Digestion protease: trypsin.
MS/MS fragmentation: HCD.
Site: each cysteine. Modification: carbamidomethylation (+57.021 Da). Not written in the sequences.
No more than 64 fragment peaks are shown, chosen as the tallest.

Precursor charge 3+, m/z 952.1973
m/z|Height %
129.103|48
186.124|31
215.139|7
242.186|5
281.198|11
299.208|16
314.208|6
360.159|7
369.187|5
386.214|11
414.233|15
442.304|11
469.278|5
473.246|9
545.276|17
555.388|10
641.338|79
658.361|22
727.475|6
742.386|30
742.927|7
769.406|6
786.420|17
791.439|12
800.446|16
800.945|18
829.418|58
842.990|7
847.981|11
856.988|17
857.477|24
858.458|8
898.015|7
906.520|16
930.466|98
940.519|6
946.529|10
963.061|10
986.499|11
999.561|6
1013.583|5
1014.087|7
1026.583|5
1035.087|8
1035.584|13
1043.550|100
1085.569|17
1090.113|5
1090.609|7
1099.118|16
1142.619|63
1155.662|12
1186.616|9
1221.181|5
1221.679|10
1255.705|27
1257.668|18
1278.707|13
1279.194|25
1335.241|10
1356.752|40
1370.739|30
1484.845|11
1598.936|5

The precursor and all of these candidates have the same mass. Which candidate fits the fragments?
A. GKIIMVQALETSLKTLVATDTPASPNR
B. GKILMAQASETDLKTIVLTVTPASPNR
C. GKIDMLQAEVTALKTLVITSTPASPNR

C

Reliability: near certain, 99%
Identified fragments:
ion	m/z
y3	386.214
y4	473.246
y6	641.338
y7	742.386
y8	829.418
y9	930.466
y10	1043.550
y11	1142.619
y12	1255.705
y13	1356.752
y14	1484.845
y14(2+)	742.927
y19(2+)	999.561
y20(2+)	1035.087
y21(2+)	1099.118
y22(2+)	1155.662
y23(2+)	1221.181
y25(2+)	1335.241
b2	186.124
b3	299.208
b4	414.233
b5	545.276
b6	658.361
b7	786.420
b9	986.499
b10	1085.569
b11	1186.616
b13	1370.739
b15(2+)	800.446
b16(2+)	856.988
b17(2+)	906.520
b18(2+)	963.061
b19(2+)	1013.583
y3-NH3	369.187
y21-H2O(2+)	1090.113
y21-NH3(2+)	1090.609
b3-H2O	281.198
b15-H2O(2+)	791.439
b16-H2O(2+)	847.981
b17-NH3(2+)	898.015
p-NH3(3+)	946.529
internal TL	215.139
internal KI	242.186
internal TLV	314.208
internal IDM	360.159
internal KTLV	442.304
b15(2+) isotope	800.945
b19(2+) isotope	1014.087
y20(2+) isotope	1035.584
y23(2+) isotope	1221.679